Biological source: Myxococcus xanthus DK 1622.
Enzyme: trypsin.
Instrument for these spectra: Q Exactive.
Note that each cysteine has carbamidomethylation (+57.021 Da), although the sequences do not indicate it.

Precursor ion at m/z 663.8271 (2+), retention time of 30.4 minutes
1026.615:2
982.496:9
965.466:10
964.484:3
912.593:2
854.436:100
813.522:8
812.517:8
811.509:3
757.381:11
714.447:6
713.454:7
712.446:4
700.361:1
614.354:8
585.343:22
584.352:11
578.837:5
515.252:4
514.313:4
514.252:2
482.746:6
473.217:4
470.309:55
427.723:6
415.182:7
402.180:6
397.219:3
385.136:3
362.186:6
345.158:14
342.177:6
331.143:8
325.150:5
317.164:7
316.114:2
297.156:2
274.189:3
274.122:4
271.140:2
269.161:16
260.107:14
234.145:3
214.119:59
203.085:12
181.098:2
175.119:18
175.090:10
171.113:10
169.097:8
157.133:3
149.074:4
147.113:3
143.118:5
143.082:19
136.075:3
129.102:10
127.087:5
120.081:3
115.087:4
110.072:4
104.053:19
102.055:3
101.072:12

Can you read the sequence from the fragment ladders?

The neutral mass is 1325.640 Da for the 2+ precursor at m/z 663.8271.

y ladder, read from the C-terminal end, beginning with water plus a proton (19.018):
y1 175.119: +156.101 = R
y2 274.189: +99.070 = V
y4 470.309: +196.120 = tentatively P + V, order unknown
y6 700.361: +230.052 = tentatively D + D
y7 757.381: +57.020 = G
y8 854.436: +97.055 = P
y9 982.496: +128.060 = Q
Subtract the last y ion from the whole peptide (MH+): 344.15 = an unassigned stretch

We read the b series from the N-terminus, starting from a proton (1.007):
b2 143.082: +142.075 = tentatively A + A
b3 214.119: +71.037 = A
b4 345.158: +131.039 = M
b5 473.217: +128.059 = Q

That gives [142.075 Da]AMQPG[230.052 Da][196.120 Da]VR; these steps do not settle the rest.

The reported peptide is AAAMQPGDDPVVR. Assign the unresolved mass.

142.075 = AA (calculated 142.074)
230.052 = DD (calculated 230.054)
196.120 = PV (calculated 196.121)
The whole peptide comes to 1325.640 Da, against 1325.640 measured.

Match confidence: very strong, 99%
Explained peaks:
101.072 → immonium Q
104.053 → immonium M
115.087 → a2
143.082 → b2
175.090 → int(AM-CO)
175.119 → y1
203.085 → int(AM)
214.119 → b3
260.107 → int(MQ)
274.122 → int(AAM)
274.189 → y2
317.164 → a4
331.143 → int(AMQ)
345.158 → b4
385.136 → int(PGDD)
402.180 → int(AAMQ)
427.723 → y8++
470.309 → y4
473.217 → b5
482.746 → y9-H2O++
700.361 → y6
757.381 → y7
854.436 → y8
964.484 → y9-H2O
965.466 → y9-NH3
982.496 → y9
Looks chimeric with: VAEDVVKPALQR, charge 2, m/z 662.88; its peaks: b2 171.113, b4 415.182, b5 514.252, y5 584.352, y6 712.446, y7 811.509